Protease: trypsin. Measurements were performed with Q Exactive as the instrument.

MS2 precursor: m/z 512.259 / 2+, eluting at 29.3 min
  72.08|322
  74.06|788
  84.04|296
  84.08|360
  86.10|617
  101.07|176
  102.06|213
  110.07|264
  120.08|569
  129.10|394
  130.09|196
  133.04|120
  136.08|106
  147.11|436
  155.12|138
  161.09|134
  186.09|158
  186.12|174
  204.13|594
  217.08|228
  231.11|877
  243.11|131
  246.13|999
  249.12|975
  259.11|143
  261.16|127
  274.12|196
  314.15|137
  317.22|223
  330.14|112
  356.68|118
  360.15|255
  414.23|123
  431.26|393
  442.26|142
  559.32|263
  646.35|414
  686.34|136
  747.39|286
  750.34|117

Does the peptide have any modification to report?
Negative.

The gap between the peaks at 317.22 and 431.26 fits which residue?
That is a gap of 114.04, so it matches asparagine (N) (residue mass 114.04).

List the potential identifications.
EFTSQNLGK, 99%

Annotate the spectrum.
74.06 Imm-T | 84.04 Imm-E-H2O | 84.08 Imm-K-NH3 | 86.10 Imm-L/I | 101.07 Imm-Q | 102.06 a1 | 120.08 Imm-F | 129.10 y1-H2O | 130.09 y1-NH3 | 147.11 y1 | 186.12 y2-H2O | 204.13 y2 | 243.11 int(QN) | 249.12 a2 | 259.11 b2-H2O | 317.22 y3 | 330.14 int(SQN) | 360.15 b3-H2O | 414.23 y4-NH3 | 431.26 y4 | 559.32 y5 | 646.35 y6 | 747.39 y7